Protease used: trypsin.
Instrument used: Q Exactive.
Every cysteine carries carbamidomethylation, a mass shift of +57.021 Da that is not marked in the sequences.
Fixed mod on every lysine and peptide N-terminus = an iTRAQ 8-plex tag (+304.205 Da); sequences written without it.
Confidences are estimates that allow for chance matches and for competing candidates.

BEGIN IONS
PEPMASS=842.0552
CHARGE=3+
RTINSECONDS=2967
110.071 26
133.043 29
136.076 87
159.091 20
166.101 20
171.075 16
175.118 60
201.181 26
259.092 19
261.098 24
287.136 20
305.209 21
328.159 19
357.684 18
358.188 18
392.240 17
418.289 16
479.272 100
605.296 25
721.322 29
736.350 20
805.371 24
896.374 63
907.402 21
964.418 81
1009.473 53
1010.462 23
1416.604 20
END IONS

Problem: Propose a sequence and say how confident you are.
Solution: SSPCCIVTSTYGWTANMER
Reliability: near certain, 99%

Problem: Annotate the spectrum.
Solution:
ion	m/z
Imm-C(cam)	133.043
Imm-Y	136.076
Imm-W	159.091
y1	175.118
y2-NH3	287.136
cleaved tag	305.209
b1	392.240
b2	479.272
y6	721.322
b4	736.350
b5	896.374
y7	907.402
y8	964.418
b6	1009.473
y12	1416.604